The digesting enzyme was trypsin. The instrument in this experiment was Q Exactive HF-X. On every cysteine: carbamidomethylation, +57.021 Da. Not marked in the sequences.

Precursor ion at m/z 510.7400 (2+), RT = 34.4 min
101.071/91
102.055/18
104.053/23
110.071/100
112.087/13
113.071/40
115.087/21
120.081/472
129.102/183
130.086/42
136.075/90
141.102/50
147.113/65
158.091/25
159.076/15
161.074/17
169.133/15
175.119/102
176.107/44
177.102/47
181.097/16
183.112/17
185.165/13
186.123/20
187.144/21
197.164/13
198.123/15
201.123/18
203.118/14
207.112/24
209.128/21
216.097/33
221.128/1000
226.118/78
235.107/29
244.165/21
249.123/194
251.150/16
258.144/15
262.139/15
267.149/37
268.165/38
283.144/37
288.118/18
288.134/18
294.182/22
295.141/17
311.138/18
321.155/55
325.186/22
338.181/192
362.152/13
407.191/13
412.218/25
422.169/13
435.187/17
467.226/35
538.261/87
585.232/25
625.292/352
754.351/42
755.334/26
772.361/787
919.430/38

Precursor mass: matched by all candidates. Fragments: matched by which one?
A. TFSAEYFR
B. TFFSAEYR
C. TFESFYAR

TFFSAEYR, choice B.

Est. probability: 0.90
Identified fragments:
221.13  a2
772.36  y6
120.08  immonium F
625.29  y5
249.12  b2
338.18  y2
175.12  y1
136.08  immonium Y
538.26  y4
321.16  y2-NH3
754.35  y6-H2O
919.43  y7
267.15  FF-CO internal
467.23  y3
235.11  FS internal
755.33  y6-NH3
158.09  y1-NH3
207.11  FS-CO internal
288.12  SAE internal
102.06  immonium E
295.14  FF internal
435.19  FSAE internal
159.08  SA internal
112.09  immonium R-NH3